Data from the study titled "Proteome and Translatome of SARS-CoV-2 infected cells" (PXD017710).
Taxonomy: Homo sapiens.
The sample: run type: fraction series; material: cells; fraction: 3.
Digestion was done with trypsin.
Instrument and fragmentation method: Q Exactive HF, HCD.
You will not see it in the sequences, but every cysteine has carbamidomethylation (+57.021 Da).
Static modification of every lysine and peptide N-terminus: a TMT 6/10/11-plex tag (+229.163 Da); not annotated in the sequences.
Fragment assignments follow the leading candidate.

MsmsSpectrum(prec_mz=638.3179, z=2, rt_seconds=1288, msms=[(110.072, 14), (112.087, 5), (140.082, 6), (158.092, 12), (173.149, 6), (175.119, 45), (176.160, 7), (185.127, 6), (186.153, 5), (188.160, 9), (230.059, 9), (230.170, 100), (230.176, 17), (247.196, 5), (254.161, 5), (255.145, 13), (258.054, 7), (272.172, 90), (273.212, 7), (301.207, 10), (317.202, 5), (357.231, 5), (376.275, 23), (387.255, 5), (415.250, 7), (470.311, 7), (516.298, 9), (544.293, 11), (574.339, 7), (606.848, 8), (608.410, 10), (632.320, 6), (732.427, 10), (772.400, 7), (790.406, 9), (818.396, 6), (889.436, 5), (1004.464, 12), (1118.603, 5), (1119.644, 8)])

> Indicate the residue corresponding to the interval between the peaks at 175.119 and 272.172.
It works out to 97.053, which fits proline (P) (residue mass 97.053).

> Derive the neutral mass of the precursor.
The calculation (m/z − 1.00728) × 2 returns 1274.621 Da.

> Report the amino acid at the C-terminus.
Arginine, symbol R.

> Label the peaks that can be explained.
[(175.119, "y1+ +R"), (272.172, "y2+ +P"), (317.202, "b1+ +S"), (632.320, "b6+"), (818.396, "b7+ +W"), (889.436, "b8+ +A"), (1004.464, "b9+ +D"), (158.092, "y1-NH3+"), (254.161, "y2-H2O+"), (255.145, "y2-NH3+"), (790.406, "a7+"), (112.087, "imm. R-NH3"), (230.170, "intact tag")]

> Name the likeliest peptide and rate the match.
#1 SSGGGGWADPR (prob. 99%)